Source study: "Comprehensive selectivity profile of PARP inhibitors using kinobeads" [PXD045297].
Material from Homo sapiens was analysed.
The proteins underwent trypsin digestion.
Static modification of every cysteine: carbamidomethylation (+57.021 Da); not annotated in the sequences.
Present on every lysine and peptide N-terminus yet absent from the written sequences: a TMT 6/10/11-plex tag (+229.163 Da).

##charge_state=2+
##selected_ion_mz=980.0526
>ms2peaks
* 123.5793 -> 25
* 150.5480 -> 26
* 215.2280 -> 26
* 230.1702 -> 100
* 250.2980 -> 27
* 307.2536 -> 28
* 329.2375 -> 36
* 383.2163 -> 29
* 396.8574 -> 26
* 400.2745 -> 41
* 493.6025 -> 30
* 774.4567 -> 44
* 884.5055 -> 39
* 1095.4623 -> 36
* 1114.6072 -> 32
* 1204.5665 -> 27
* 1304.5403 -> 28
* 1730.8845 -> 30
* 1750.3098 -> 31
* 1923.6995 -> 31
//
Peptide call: VALNQEVMAPEATK
Est. probability: 90%
Next best: none
Mods: only the fixed ones; Calculated monoisotopic mass: 1958.0912 Da; Precursor mass error: -0.3 ppm; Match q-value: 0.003; Protein match: Cholesterol side-chain cleavage enzyme, mitochondrial (CYP11A1, P05108)
Fragment annotation: intact tag = 230.1702; b1 = 329.2375; b2 = 400.2745; y5 = 774.4567; b6 = 884.5055; b8 = 1114.6072